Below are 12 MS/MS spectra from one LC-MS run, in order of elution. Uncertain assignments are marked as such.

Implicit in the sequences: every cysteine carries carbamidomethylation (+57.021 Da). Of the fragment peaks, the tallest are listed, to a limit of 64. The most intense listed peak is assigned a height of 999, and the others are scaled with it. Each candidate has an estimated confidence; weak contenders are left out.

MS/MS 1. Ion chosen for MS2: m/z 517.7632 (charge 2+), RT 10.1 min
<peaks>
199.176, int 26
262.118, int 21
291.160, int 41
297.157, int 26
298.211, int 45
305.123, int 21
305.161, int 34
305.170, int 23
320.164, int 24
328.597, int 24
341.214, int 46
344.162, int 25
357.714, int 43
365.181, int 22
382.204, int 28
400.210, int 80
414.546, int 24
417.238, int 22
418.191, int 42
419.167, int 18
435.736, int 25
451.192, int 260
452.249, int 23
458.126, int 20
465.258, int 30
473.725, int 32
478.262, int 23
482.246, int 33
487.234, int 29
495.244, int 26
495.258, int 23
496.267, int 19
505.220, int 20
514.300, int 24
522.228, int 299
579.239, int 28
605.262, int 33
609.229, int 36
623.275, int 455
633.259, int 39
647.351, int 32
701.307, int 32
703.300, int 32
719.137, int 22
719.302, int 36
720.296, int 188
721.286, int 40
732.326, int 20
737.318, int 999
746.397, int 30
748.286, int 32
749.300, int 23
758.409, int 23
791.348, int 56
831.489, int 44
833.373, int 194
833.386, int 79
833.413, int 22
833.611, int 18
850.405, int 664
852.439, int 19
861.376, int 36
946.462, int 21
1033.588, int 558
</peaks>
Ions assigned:
ion	m/z
y3 +SGK	291.160
y4 +C	451.192
y5 +A	522.228
y6 +T	623.275
y7 +N	737.318
y8 +L	850.405
y9++ +L	482.246
b3 +ALL	298.211
y6-H2O	605.262
y7-H2O	719.302
y7-NH3	720.296
y8-NH3	833.386
y9-NH3	946.462
b5-NH3	496.267
int(LLN)	341.214
Best candidate: ALLNTACSGK (confidence 99%)
Mods: only the fixed ones | Theoretical neutral mass: 1033.5226 Da | Intensity explained: 60% | Backbone bonds with an ion: 7 of 9 | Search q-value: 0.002

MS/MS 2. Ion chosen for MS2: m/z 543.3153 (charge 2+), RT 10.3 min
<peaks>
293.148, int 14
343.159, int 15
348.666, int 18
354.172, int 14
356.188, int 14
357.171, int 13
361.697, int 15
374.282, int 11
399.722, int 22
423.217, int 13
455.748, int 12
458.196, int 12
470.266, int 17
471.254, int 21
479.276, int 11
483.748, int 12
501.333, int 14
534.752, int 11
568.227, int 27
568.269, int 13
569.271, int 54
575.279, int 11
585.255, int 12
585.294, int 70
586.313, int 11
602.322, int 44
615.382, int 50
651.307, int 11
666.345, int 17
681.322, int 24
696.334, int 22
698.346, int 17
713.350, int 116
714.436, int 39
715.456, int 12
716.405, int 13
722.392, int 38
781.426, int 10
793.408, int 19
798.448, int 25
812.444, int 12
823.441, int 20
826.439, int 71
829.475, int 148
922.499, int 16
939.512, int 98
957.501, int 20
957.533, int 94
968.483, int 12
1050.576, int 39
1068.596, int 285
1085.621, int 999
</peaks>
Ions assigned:
ion	m/z
y4	501.333
y5 +N	615.382
y7 +DV	829.475
y8 +Q	957.533
y8++	479.276
b4	471.254
b5 +N	585.294
b5++	293.148
b6 +Q	713.350
b7 +L	826.439
b8 +L	939.512
b8++	470.266
y7-NH3	812.444
b3-H2O	354.172
b5-NH3	568.269
b6-NH3	696.334
b6-NH3++	348.666
b8-NH3	922.499
a7	798.448
precursor	1085.621
int(QDV)	343.159
int(NQL)	356.188
Best candidate: KQDVNQLLK (confidence 95%)
Mods: none | Theoretical neutral mass: 1084.6241 Da | Intensity explained: 69% | Backbone bonds with an ion: 7 of 8 | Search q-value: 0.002

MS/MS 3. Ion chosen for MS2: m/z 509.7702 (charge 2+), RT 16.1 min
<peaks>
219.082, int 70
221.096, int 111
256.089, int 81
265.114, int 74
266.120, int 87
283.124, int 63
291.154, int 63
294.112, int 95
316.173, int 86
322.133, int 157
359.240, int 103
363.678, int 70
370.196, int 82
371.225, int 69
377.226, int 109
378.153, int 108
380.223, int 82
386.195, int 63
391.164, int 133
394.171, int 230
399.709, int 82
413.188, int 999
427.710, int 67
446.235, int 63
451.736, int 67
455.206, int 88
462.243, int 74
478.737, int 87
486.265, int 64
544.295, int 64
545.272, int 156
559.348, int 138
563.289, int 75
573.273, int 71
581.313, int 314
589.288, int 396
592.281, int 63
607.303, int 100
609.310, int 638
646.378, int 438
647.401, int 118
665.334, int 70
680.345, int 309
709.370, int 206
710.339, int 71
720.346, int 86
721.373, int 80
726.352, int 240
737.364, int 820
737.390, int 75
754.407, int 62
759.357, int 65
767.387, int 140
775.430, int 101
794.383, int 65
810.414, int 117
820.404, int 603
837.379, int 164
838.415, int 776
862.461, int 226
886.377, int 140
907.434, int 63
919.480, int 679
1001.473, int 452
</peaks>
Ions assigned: -
Best candidate: none found

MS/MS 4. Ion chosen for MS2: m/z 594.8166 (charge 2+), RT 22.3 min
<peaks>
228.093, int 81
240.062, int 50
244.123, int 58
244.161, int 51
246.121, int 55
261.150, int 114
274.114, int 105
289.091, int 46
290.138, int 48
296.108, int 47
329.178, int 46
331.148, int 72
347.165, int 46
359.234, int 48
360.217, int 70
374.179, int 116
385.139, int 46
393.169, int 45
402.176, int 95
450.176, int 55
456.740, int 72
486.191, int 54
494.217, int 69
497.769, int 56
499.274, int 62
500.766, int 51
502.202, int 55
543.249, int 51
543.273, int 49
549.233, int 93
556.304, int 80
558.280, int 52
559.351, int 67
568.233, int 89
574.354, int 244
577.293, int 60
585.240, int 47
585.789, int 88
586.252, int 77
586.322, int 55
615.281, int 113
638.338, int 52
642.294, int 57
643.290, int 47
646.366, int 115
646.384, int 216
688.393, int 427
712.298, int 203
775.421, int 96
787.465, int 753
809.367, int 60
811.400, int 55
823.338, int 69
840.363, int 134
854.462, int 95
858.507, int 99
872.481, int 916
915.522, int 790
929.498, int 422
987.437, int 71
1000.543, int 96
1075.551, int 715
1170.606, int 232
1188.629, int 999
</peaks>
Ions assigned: -
Best candidate: no peptide assigned

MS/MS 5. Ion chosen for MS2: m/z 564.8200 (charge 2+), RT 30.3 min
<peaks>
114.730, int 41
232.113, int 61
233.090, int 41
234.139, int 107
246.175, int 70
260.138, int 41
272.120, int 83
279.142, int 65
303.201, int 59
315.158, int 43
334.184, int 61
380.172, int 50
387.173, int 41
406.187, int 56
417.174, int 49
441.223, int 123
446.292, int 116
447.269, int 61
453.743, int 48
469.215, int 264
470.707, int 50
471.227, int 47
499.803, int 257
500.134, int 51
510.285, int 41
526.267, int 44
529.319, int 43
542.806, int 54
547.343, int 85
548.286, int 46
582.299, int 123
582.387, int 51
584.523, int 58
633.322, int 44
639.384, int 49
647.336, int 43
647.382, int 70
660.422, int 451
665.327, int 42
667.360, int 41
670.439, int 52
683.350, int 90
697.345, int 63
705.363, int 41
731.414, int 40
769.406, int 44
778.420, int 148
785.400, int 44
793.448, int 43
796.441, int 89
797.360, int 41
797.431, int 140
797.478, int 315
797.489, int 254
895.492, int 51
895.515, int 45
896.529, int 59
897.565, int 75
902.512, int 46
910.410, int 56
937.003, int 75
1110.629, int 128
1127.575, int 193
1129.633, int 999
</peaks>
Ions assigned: -
Best candidate: unassigned

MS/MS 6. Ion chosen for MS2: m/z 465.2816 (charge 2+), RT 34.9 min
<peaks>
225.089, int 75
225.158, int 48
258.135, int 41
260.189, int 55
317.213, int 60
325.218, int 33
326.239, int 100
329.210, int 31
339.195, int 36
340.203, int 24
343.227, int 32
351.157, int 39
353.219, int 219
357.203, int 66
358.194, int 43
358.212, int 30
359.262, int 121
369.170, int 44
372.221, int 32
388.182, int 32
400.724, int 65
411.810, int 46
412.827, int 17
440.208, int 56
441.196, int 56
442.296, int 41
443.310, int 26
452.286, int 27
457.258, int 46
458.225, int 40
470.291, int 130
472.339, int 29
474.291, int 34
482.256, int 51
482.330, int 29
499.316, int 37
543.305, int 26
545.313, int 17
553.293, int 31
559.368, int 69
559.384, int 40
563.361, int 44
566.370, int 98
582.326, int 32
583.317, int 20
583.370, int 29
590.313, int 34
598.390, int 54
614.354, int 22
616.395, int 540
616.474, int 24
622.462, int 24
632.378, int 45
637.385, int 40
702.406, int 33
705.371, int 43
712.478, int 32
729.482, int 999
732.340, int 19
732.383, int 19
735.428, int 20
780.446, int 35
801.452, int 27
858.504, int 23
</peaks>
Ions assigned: -
Best candidate: unknown

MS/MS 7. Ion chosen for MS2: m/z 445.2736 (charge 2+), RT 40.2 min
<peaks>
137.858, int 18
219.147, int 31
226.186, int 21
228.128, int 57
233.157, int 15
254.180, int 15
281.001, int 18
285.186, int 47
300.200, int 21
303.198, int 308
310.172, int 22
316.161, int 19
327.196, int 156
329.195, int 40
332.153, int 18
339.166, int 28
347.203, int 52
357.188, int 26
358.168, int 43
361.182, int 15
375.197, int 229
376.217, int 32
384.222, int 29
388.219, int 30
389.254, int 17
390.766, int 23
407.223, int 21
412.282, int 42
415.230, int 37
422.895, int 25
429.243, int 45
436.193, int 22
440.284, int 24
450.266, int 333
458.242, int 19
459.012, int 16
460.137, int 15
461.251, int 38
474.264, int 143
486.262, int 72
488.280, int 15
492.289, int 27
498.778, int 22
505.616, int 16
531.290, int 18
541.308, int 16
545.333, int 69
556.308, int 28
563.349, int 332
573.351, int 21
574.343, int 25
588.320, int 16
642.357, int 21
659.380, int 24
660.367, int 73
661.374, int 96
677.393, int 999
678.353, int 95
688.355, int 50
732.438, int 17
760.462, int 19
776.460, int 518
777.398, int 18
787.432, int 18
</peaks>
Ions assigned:
ion	m/z
y3 +VGK	303.198
y4 +F	450.266
y5 +L	563.349
y6 +N	677.393
y7 +V	776.460
b3 +IVN	327.196
b4 +L	440.284
y6-NH3	660.367
b3-NH3	310.172
int(NLF)	375.197
int(VNLF)	474.264
Best candidate: IVNLFVGK (confidence 95%)
Mods: none | Theoretical neutral mass: 888.5433 Da | Intensity explained: 66% | Backbone bonds with an ion: 5 of 7 | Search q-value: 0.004

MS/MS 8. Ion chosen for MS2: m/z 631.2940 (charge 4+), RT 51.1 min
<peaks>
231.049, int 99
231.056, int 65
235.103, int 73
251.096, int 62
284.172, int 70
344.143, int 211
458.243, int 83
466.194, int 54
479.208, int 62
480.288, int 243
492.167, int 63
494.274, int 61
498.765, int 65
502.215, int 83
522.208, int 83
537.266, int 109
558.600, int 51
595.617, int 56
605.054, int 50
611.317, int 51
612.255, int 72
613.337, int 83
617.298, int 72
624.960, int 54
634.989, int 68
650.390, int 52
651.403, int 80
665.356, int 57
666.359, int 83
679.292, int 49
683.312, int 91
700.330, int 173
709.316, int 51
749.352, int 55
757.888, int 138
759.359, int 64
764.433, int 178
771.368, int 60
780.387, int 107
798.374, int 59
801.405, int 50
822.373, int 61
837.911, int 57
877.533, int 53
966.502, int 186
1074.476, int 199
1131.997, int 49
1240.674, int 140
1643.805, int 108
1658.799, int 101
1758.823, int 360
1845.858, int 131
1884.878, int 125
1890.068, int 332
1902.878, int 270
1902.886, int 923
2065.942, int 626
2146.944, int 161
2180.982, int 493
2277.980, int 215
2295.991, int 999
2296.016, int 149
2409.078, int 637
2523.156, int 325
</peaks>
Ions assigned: -
Best candidate: unknown

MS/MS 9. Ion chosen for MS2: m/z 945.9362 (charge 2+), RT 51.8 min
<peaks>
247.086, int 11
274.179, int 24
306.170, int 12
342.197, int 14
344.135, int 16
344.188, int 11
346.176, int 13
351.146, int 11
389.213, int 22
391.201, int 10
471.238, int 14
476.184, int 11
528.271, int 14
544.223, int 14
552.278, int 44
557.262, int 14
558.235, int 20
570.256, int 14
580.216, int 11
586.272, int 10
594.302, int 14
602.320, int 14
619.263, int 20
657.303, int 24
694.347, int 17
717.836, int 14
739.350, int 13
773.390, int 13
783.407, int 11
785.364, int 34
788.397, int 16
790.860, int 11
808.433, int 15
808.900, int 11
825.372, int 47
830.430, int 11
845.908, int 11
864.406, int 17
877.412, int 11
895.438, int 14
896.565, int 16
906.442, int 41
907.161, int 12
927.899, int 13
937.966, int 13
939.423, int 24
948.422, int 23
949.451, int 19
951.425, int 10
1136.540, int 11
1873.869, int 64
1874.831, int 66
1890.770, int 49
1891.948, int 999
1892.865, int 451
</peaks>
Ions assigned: -
Best candidate: unknown

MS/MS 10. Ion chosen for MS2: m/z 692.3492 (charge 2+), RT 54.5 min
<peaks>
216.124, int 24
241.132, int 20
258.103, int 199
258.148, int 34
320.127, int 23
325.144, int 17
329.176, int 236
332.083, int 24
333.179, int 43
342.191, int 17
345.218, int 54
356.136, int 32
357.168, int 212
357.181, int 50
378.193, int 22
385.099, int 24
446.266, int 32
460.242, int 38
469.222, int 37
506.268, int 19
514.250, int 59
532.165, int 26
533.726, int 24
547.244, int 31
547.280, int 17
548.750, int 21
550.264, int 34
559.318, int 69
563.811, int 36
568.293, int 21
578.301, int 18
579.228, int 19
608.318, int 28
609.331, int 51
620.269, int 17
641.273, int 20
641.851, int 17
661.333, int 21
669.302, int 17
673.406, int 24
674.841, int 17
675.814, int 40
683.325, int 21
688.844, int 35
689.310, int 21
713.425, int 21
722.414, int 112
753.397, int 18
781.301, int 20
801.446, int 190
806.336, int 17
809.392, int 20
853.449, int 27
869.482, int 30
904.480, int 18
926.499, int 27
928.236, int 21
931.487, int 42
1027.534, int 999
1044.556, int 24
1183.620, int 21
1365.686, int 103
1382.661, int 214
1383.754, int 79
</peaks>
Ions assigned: -
Best candidate: unassigned

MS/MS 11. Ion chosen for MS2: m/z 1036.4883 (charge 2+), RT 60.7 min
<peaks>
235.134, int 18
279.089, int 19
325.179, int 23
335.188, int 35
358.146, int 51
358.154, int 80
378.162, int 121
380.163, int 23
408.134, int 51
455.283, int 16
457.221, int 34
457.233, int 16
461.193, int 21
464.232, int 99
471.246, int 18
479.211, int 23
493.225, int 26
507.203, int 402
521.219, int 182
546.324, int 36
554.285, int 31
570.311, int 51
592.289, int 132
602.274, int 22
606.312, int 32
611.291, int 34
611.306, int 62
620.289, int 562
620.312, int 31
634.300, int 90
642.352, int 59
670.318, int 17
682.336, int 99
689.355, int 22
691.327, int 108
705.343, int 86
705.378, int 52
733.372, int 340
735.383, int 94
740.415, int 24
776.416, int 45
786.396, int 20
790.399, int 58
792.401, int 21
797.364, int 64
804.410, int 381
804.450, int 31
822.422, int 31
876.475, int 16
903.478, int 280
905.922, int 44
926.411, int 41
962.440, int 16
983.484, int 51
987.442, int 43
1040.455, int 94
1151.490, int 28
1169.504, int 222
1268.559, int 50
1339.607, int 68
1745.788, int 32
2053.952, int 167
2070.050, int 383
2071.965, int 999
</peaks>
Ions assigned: -
Best candidate: none found

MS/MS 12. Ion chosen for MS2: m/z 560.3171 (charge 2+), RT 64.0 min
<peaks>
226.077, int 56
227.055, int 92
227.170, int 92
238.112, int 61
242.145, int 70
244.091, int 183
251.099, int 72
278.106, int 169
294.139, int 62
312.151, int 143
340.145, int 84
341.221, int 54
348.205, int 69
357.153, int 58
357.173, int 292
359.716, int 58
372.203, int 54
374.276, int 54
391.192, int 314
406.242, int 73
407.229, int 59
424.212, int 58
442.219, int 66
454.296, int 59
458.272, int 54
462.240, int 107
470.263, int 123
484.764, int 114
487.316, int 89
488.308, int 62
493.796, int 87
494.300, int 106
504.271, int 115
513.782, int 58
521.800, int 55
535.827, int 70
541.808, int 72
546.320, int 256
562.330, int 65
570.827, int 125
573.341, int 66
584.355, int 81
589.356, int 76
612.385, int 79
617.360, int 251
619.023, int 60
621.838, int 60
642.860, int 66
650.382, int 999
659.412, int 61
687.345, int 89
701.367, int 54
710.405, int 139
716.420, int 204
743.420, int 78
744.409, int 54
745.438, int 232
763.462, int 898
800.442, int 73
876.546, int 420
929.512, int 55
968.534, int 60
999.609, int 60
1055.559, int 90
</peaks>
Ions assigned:
ion	m/z
y4	487.316
y5 +Y	650.382
y6 +I	763.462
y7 +L	876.546
b2 +DQ	244.091
b3 +L	357.173
b4 +I	470.263
y8-NH3++	494.300
b2-H2O	226.077
b3-NH3	340.145
int(IYN)	391.192
Best candidate: DQLIYNLLK (confidence 65%)

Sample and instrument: Enzymatic digestion was performed using trypsin.